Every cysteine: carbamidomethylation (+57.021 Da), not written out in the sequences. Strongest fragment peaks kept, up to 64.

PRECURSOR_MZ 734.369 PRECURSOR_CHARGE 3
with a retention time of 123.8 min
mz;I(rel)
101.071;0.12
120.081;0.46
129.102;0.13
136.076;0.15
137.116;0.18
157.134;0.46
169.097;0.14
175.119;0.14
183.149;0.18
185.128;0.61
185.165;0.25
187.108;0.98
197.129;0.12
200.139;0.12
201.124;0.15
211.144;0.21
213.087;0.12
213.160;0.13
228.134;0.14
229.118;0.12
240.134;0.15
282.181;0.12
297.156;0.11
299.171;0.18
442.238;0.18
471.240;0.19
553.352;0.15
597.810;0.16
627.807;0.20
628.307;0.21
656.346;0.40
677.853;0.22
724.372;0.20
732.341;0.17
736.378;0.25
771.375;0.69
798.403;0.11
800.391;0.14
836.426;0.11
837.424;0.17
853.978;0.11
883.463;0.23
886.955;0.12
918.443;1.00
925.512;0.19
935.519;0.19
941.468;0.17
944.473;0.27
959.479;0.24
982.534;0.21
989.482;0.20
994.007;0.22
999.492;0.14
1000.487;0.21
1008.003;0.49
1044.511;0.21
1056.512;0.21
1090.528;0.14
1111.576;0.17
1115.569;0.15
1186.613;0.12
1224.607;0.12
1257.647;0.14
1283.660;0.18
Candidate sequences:
- LAEDVQRAVETAFN(deam)GRQQPA, near certain
Molecular formula: C93H149N29O33 | Explained intensity: 58% | Bond coverage: 13 of 19 | Protein match: EMILIN-1 (EMILIN1, Q9Y6C2) | Location: 206-225 | Order not shown by the fragments: Q6-A8, G15-Q18, P19-A20
Marked peaks: 101.071: Imm-Q, 120.081: Imm-F, 157.134: a2, 169.097: y2-H2O, 185.128: b2, 187.108: y2, 200.139: internal-VQ-CO, 201.124: internal-VE-CO, 228.134: internal-VQ, 229.118: internal-VE, 297.156: y3-H2O, 442.238: b8++, 597.810: b11-H2O++, 656.346: y6, 771.375: y7, 837.424: y15++, 883.463: b8, 886.955: y16++, 918.443: y8, 944.473: y17++, 982.534: b9, 989.482: y9, 999.492: b18-NH3++, 1008.003: b18++, 1044.511: y19++, 1090.528: y10, 1111.576: b10, 1283.660: b12

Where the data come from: Organism(s): Homo sapiens. Sample details: material: prostate tissue, FFPE radical prostatectomy; extract: whole cell protein extract, FASP digest; method: super-SILAC spike-in, SAX fractionation, Q Exactive. The experiment used HCD for fragmentation.